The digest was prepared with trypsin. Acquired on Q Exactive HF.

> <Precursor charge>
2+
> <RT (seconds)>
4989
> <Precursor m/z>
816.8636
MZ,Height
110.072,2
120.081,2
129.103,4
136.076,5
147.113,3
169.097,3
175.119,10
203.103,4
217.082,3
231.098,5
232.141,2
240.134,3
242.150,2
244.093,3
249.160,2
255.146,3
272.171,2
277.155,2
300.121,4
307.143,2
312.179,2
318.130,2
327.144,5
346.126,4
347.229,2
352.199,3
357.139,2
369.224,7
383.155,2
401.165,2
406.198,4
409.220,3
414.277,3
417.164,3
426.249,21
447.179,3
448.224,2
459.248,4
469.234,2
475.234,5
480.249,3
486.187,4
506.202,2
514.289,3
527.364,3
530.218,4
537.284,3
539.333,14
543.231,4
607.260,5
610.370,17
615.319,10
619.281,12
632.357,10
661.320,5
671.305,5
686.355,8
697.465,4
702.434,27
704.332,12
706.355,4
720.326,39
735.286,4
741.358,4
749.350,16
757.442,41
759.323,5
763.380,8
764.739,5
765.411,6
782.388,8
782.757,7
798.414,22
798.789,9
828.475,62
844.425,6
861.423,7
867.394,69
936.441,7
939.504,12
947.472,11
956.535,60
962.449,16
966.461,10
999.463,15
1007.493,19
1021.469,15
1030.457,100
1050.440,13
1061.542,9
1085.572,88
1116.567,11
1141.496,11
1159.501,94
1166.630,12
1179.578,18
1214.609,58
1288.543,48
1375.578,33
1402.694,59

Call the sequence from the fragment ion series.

The neutral mass of the precursor (m/z 816.8636, 2+) is 1631.713 Da.

y ladder, read from the C-terminal end, beginning with water plus a proton (19.018):
y1 175.119: +156.101 = R
y2 312.179: +137.060 = H
y3 459.248: +147.069 = F
y4 619.281: +160.033 = C(+57.02)
y5 720.326: +101.045 = T
y6 867.394: +147.068 = F
y7 1030.457: +163.063 = Y
y8 1159.501: +129.044 = E
y9 1288.543: +129.042 = E
y10 1375.578: +87.035 = S
Step from the last y ion to MH+: 257.14 = a gap, perhaps E + K, or R + T

These steps get as far as [257.14]SEEYFTC[+57.0215]FHR, leaving the gaps open.

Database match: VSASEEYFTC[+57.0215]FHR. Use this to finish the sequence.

257.14: VSA, 257.138 by calculation
Calculated mass 1631.704 Da; observed 1631.713 Da.

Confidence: confident
Annotation:
- y1, 175.12
- y2, 312.18
- y3, 459.25
- y4, 619.28
- y5, 720.33
- y6, 867.39
- y7, 1030.46
- y8, 1159.50
- y9, 1288.54
- y10, 1375.58
- y8-H2O, 1141.50
- b2-H2O, 169.10
- b3-H2O, 240.13
- SEE internal, 346.13
- ASEE internal, 417.16
- imm H, 110.07
- imm F, 120.08
- imm Y, 136.08
Probably mixed in: TESTEEQAFALGPPR, 2+, precursor 816.90. Ions: b2 231.10, y2 272.17, b3 318.13, y3 369.22, y4 426.25, y5 539.33, y6 610.37, y7 757.44, y8 828.48, y9 956.54, y10 1085.57, y13 1402.69